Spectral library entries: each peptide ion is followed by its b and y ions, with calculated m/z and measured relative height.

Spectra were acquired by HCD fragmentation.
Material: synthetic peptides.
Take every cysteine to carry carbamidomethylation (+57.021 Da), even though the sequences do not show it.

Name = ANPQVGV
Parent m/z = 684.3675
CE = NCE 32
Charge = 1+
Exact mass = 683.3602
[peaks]
175.108=4 = y2
186.087=15 = b2
274.176=3 = y3
283.140=10 = b3
402.235=6 = y4
411.199=35 = b4
499.287=100 = y5
510.267=23 = b5
567.289=4 = b6

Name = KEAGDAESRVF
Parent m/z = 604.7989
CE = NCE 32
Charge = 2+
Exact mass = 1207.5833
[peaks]
166.086=9 = y1
258.145=6 = b2
329.182=5 = b3
472.725=9 = b9²⁺
501.230=7 = b5
508.288=19 = y4
522.259=6 = b10²⁺
637.330=7 = y5
701.310=4 = b7
708.367=32 = y6
823.394=9 = y7
880.416=31 = y8
951.453=100 = y9
1080.496=54 = y10

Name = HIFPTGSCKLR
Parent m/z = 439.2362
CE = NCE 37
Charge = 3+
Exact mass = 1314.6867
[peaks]
175.119=45 = y1
208.653=1 = y3²⁺
251.150=48 = b2
288.203=29 = y2
288.668=10 = y4²⁺
332.184=6 = y5²⁺
360.695=6 = y6²⁺
398.219=100 = b3
411.219=11 = y7²⁺
416.298=32 = y3
459.745=29 = y8²⁺
533.279=3 = y9²⁺
576.329=31 = y4
596.319=1 = b5
653.341=3 = b6
663.361=20 = y5
720.382=59 = y6
821.430=44 = y7
918.483=19 = y8

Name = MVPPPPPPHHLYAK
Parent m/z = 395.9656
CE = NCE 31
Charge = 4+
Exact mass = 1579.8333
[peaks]
147.113=26 = y1
218.150=22 = y2
231.116=34 = b2
316.182=9 = y5²⁺
328.169=35 = b3
353.863=3 = y9³⁺
381.213=21 = y3
384.711=36 = y6²⁺
386.214=13 = y10³⁺
418.565=14 = y11³⁺
425.222=95 = b4
433.238=55 = y7²⁺
450.915=4 = y12³⁺
481.764=100 = y8²⁺
494.297=22 = y4
522.274=27 = b5
530.290=53 = y9²⁺
578.817=23 = y10²⁺
619.327=2 = b6
627.343=4 = y11²⁺
631.356=30 = y5
768.415=16 = y6
865.468=31 = y7
962.521=18 = y8
1059.573=7 = y9

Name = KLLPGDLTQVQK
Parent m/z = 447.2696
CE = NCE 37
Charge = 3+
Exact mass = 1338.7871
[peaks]
147.113=40 = y1
242.186=13 = b2
275.171=42 = y2
355.270=100 = b3
374.240=51 = y3
419.755=2 = b8²⁺
493.269=6 = y9²⁺
502.298=25 = y4
509.345=12 = b5
603.346=58 = y5
606.353=6 = y11²⁺
624.372=87 = b6
716.430=8 = y6
737.456=13 = b7
831.457=2 = y7
888.479=2 = y8
966.562=2 = b9

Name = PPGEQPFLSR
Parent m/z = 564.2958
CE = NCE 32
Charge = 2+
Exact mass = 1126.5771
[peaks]
175.119=7 = y1
195.113=3 = b2
252.134=2 = b3
262.151=4 = y2
310.182=2 = y5²⁺
375.235=3 = y3
381.177=7 = b4
509.235=7 = b5
515.769=100 = y9²⁺
522.303=3 = y4
619.356=57 = y5
747.415=16 = y6
753.357=3 = b7
866.441=2 = b8
876.457=8 = y7
933.479=36 = y8
953.473=1 = b9
1030.532=50 = y9

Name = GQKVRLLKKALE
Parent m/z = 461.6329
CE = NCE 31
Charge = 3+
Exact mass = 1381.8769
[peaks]
148.060=33 = y1
186.087=22 = b2
261.145=12 = y2
285.180=5 = b5²⁺
332.182=1 = y3
341.722=2 = b6²⁺
460.277=6 = y4
462.311=42 = b8²⁺
485.824=9 = y8²⁺
535.358=41 = y9²⁺
561.877=14 = b10²⁺
588.372=7 = y5
599.406=100 = y10²⁺
618.419=21 = b11²⁺
701.456=2 = y6
795.520=2 = b7
923.615=3 = b8

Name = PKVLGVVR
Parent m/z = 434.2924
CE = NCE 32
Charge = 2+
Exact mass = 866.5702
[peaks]
175.119=12 = y1
226.155=29 = b2
274.187=2 = y2
325.223=19 = b3
373.256=2 = y3
385.766=11 = y7²⁺
430.277=26 = y4
438.307=3 = b4
543.361=59 = y5
642.430=100 = y6
770.525=26 = y7

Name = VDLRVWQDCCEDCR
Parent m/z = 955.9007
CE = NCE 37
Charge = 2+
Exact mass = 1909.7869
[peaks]
175.119=10 = y1
215.103=4 = b2
335.150=98 = y2
450.177=6 = y3
484.288=6 = b4
579.219=3 = y4
583.356=1 = b5
739.250=3 = y5
769.436=2 = b6
848.853=100 = y12²⁺
897.494=3 = b7
899.280=25 = y6
1012.521=13 = b8
1014.307=10 = y7
1142.366=7 = y8
1328.445=10 = y9
1427.514=5 = y10
1576.652=6 = b12

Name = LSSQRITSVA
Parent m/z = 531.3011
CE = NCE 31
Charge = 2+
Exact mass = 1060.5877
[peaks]
189.123=38 = y2
201.123=61 = b2
276.155=9 = y3
288.155=5 = b3
343.203=6 = b6²⁺
393.727=10 = b7²⁺
437.243=22 = b8²⁺
486.777=7 = b9²⁺
572.315=20 = b5
646.388=11 = y6
685.399=21 = b6
774.447=10 = y7
786.447=42 = b7
861.479=81 = y8
873.479=100 = b8
948.511=65 = y9
972.547=16 = b9

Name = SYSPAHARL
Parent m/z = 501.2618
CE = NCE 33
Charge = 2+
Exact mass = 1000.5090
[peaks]
248.653=15 = y4²⁺
251.103=47 = b2
284.172=9 = y5²⁺
288.203=3 = y2
332.698=59 = y6²⁺
338.135=10 = b3
359.240=13 = y3
376.214=41 = y7²⁺
435.714=2 = b8²⁺
457.746=2 = y8²⁺
496.299=32 = y4
567.336=28 = y5
664.389=100 = y6
751.421=78 = y7
914.484=2 = y8